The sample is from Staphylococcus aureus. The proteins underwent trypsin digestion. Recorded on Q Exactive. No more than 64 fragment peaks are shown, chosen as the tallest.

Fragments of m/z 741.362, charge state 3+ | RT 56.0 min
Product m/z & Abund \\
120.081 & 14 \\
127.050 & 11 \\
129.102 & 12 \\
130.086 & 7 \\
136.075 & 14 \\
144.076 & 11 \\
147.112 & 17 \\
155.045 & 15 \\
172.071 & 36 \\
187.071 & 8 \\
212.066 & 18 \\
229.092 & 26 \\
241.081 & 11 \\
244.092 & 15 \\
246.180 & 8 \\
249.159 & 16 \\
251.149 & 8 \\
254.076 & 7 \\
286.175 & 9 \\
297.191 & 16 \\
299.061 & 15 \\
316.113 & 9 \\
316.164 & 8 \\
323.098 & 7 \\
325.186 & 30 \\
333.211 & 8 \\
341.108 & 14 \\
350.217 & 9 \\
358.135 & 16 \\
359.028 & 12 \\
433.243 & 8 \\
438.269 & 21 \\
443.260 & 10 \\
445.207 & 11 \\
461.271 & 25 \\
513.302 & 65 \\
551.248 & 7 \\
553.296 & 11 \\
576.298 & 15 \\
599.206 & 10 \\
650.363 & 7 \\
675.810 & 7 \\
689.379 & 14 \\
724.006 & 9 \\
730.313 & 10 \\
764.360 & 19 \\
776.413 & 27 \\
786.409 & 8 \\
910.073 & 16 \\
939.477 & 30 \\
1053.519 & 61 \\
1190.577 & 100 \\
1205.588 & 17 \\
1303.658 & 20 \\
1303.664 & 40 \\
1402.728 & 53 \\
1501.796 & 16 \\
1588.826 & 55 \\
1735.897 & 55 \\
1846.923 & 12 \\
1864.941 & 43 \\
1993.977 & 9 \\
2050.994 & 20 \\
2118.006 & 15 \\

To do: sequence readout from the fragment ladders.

At charge 3+, a precursor m/z of 741.362 gives a neutral mass of 2221.064 Da.

Here is the y series, read from the C-terminus and starting from water plus a proton (19.018):
y1 147.112: +128.094 = K
y2 246.180: +99.068 = V
y3 333.211: +87.031 = S
y4 461.271: +128.060 = Q
y5 576.298: +115.027 = D
y6 689.379: +113.081 = L/I
y7 776.413: +87.034 = S
y8 939.477: +163.064 = Y
y9 1053.519: +114.042 = N
y10 1190.577: +137.058 = H
y11 1303.664: +113.087 = L/I
y12 1402.728: +99.064 = V
y13 1501.796: +99.068 = V
y14 1588.826: +87.030 = S
y15 1735.897: +147.071 = F
y16 1864.941: +129.044 = E
y17 1993.977: +129.036 = E
y18 2050.994: +57.017 = G
Whole peptide (MH+) minus the last y ion: 171.08 = perhaps G + N (order unknown)

From the N-terminus, the b series, with one proton (1.007) as its origin:
b2 172.071: +171.064 = perhaps G + N (order unknown)
b3 229.092: +57.021 = G
b4 358.135: +129.043 = E

So far the sequence reads <171.064>GEEFSVVLHNYSLDQSVK, with masses in place of the unread parts. L is written for L/I.

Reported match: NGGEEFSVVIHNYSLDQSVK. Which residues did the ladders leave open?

171.064: NG, 171.064 by calculation
The peptide's calculated mass is 2221.065 Da.

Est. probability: 99%
Ion assignments: 120.081 = immonium F, 129.102 = y1-H2O, 130.086 = y1-NH3, 136.075 = immonium Y, 144.076 = a2, 147.112 = y1, 155.045 = b2-NH3, 172.071 = b2, 187.071 = internal GE, 212.066 = b3-NH3, 229.092 = b3, 244.092 = internal DQ, 246.180 = y2, 251.149 = internal IH, 286.175 = internal SVV, 316.113 = internal GEE, 333.211 = y3, 341.108 = b4-NH3, 350.217 = internal VIH, 358.135 = b4, 433.243 = internal FSVV, 443.260 = y4-H2O, 461.271 = y4, 576.298 = y5, 689.379 = y6, 776.413 = y7, 786.409 = y14-NH3²⁺, 939.477 = y8, 1053.519 = y9, 1190.577 = y10, 1303.664 = y11, 1402.728 = y12, 1501.796 = y13, 1588.826 = y14, 1735.897 = y15, 1846.923 = y16-H2O, 1864.941 = y16, 1993.977 = y17, 2050.994 = y18